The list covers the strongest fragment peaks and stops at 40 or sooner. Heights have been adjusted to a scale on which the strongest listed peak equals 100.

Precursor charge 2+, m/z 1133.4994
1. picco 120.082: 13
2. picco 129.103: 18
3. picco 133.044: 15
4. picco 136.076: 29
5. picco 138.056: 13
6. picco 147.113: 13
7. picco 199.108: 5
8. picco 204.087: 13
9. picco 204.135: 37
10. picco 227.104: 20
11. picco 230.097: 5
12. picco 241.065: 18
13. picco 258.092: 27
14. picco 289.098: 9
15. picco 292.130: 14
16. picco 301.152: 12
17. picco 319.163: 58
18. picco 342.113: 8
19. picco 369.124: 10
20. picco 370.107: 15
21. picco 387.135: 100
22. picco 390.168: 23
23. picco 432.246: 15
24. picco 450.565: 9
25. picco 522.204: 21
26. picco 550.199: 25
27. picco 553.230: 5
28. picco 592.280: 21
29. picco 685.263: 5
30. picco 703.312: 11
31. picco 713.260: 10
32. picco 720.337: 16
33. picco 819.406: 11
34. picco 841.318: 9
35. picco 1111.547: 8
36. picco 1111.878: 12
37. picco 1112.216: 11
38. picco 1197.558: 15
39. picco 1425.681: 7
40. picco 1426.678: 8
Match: C[Carbamidomethyl]PEYYQLDGSSFVQC[Carbamidomethyl]IN[Deamidated]GK 0.99
PTMs: carbamidomethylation on C1, carbamidomethylation on C15 and deamidation on N17
Chemical formula: C98H144N24O34S2
Error: +5.5 ppm
Cleavages seen: 13 of 18
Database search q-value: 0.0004
Protein: Complement factor H (CFH, F7E3H8)
Protein's organism: Equus caballus
Measured neutral mass: 2264.984 Da
Stretches of unproven order: C1-P2, L7-D8, G9-F12
Ions assigned: 120.082 (immonium F), 129.103 (y1-H2O+), 133.044 (a1+), 136.076 (immonium Y), 147.113 (y1+), 199.108 (int PE-CO), 204.135 (y2+), 227.104 (int PE), 230.097 (a2+), 258.092 (b2+), 289.098 (int QC[Carbamidomethyl]), 292.130 (int YQ), 301.152 (y3-H2O+), 319.163 (y3+), 369.124 (b3-H2O+), 387.135 (b3+), 390.168 (int PEY), 432.246 (y4+), 522.204 (a4+), 550.199 (b4+), 553.230 (int PEYY), 592.280 (y5+), 685.263 (a5+), 703.312 (y6-NH3+), 713.260 (b5+), 720.337 (y6+), 819.406 (y7+), 841.318 (b6+), 1197.558 (y11+), 1425.681 (y13+), 1426.678 (y13+ 13C)

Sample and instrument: The biological source of the sample is Equus caballus. Conditions of this sample: material: synovial fluid; extract: ProteoMiner depleted. Digest: trypsin. Data were collected on Q Exactive.